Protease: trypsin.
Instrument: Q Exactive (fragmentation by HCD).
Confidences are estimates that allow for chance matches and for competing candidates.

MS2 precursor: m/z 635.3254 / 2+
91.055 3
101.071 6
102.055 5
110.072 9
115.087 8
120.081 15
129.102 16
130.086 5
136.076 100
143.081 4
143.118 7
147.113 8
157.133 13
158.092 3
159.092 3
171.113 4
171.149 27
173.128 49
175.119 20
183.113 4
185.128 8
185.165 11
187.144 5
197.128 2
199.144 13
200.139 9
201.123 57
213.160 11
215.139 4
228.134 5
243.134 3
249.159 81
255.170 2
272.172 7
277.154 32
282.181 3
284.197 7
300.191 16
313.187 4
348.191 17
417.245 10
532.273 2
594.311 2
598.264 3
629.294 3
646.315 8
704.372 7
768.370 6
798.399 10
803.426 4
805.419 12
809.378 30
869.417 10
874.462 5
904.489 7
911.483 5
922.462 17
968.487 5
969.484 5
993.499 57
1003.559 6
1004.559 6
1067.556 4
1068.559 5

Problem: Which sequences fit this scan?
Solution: YIAIYNDLER
Certainty: very likely, 90%

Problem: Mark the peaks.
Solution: 102.055 (E immonium); 136.076 (Y immonium); 157.133 (internal IA-28); 158.092 (y(1)-17); 175.119 (y(1)); 185.128 (internal IA); 215.139 (internal LE-28); 243.134 (internal LE); 249.159 (a(2)); 277.154 (b(2)); 348.191 (b(3)); 417.245 (y(3)); 532.273 (y(4)); 629.294 (y(5)-17); 646.315 (y(5)); 809.378 (y(6)); 922.462 (y(7)); 993.499 (y(8))

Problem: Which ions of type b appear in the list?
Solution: b2 and b3.

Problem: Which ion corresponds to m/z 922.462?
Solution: mz=922.462; ion=y(7); description=the last 7 residues (IYNDLER), charge 1+

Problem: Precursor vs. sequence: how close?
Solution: The m/z should be 635.3273 in theory, so the error is -3.0 ppm.